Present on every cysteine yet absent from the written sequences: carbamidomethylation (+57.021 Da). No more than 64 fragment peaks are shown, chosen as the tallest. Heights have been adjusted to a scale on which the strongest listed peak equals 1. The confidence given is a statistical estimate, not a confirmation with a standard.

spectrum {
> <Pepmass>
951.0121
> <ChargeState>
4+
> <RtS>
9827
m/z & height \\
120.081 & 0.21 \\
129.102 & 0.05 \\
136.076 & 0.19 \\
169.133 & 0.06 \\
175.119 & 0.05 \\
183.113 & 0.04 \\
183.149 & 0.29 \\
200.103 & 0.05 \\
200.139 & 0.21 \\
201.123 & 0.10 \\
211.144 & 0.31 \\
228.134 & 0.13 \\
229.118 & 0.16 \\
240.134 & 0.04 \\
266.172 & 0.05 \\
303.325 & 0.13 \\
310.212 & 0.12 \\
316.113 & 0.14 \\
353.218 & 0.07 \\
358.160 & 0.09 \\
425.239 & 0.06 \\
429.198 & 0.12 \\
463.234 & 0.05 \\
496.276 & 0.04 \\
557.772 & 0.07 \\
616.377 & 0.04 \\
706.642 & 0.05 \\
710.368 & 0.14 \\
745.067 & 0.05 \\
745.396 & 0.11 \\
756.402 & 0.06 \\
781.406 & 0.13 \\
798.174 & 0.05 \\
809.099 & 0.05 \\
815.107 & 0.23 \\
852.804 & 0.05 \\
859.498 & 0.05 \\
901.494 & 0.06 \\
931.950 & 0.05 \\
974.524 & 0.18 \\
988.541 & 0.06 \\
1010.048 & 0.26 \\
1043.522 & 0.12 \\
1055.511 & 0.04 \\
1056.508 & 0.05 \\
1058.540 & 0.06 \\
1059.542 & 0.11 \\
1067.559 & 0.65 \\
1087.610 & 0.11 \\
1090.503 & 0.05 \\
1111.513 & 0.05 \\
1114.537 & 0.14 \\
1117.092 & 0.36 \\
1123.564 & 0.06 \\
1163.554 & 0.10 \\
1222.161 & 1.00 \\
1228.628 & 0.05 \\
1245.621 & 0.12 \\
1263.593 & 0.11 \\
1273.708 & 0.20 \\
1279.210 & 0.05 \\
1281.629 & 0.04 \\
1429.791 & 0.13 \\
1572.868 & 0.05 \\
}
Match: IDEAPALATYSLLPIVN[Deamidated]AFTQAAGVSVVEKDISLAGR
Confidence: firm, 98%
Modifications: deamidation on N17 | Calculated monoisotopic mass: 3800.0248 Da | Backbone bonds with an ion: 18 of 36 | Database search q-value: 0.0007 | Measured neutral mass: 3800.019 Da | Order not shown by the fragments: I1-D2, P5-L7, T9-L12, P14-I15, F19-A23, G24-V25, S26-V27, K30-D31, I32-G36
Peak identities: {"175.119": "y1 +R", "616.377": "y6", "859.498": "y8 +KD", "988.541": "y9 +E", "1087.610": "y10 +V", "1273.708": "y12 +SV", "425.239": "y12+++", "1429.791": "y14 +GV", "974.524": "y19++", "1010.048": "y20++ +A", "1067.559": "y21++ +N[Deamidated]", "1117.092": "y22++ +V", "745.067": "y22+++", "1222.161": "y24++ +PI", "815.107": "y24+++", "852.804": "y25+++ +L", "229.118": "b2 +ID", "358.160": "b3 +E", "429.198": "b4 +A", "710.368": "b7 +PAL", "781.406": "b8 +A", "1245.621": "b12", "1114.537": "b11-H2O", "201.123": "a2", "183.149": "internal LP-CO", "200.103": "internal QA", "211.144": "internal LP", "228.134": "internal AGV", "240.134": "internal APA", "310.212": "internal PIV", "316.113": "internal DEA", "353.218": "internal APAL", "496.276": "internal PIVN[Deamidated]A", "120.081": "imm F", "136.076": "imm Y", "745.396": "y22+++ 13C"}

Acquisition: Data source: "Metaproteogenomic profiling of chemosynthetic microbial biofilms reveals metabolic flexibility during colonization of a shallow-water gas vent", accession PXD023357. Recorded for this sample: organism: microbial mat metagenome (Epsilon- and Gammaproteobacteria); material: filamentous microbial biofilm; setting: shallow-water marine gas vent, about 3 m depth; extract: total protein, Laemmli buffer and urea, in-gel trypsin digest; method: label-free nanoLC-MS/MS, C18, Q Exactive HF, data-dependent acquisition. The protein sample was treated with trypsin for digestion.